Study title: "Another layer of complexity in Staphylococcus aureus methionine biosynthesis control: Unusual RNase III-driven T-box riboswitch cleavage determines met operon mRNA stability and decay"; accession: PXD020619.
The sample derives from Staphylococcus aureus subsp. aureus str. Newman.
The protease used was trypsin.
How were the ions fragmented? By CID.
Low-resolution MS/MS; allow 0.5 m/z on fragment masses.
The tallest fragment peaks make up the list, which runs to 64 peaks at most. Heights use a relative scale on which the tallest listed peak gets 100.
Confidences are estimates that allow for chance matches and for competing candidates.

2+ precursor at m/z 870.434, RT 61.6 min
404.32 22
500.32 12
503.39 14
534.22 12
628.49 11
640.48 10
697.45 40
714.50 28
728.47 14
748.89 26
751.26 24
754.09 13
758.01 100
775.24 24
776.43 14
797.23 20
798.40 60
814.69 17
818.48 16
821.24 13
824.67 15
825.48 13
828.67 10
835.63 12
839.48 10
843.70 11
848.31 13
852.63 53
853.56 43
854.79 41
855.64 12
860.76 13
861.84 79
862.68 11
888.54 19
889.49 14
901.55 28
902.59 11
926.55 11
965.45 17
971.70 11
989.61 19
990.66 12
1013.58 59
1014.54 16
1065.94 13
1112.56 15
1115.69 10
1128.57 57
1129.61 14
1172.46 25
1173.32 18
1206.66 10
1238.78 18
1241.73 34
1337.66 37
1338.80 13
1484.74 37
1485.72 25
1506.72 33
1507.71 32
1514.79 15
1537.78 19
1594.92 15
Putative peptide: VRPGAFFLTGC(+57.02)GNESK
Estimated confidence: near certain, 99%
Calculated monoisotopic mass: 1738.8461 Da | Cleavages seen: 7 of 15 | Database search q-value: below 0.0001 | Taxon: Staphylococcus aureus
Ions assigned:
404.32 22 none
500.32 12 none
503.39 14 none
534.22 12 y5
628.49 11 b6
640.48 10 none
697.45 40 none
714.50 28 none
728.47 14 none
748.89 26 none
751.26 24 y7
754.09 13 b14 2+
758.01 100 none
775.24 24 none
776.43 14 none
797.23 20 none
798.40 60 none
814.69 17 none
818.48 16 none
821.24 13 none
824.67 15 none
825.48 13 none
828.67 10 none
835.63 12 none
839.48 10 none
843.70 11 none
848.31 13 none
852.63 53 none
853.56 43 none
854.79 41 none
855.64 12 none
860.76 13 none
861.84 79 parent-H2O 2+
862.68 11 none
888.54 19 b8
889.49 14 b8 M+1
901.55 28 none
902.59 11 none
926.55 11 none
965.45 17 y9
971.70 11 none
989.61 19 b9
990.66 12 b9 M+1
1013.58 59 none
1014.54 16 none
1065.94 13 none
1112.56 15 y10
1115.69 10 none
1128.57 57 none
1129.61 14 none
1172.46 25 none
1173.32 18 none
1206.66 10 b11
1238.78 18 none
1241.73 34 none
1337.66 37 none
1338.80 13 none
1484.74 37 y14
1485.72 25 y14 M+1
1506.72 33 b14
1507.71 32 b14 M+1
1514.79 15 none
1537.78 19 none
1594.92 15 none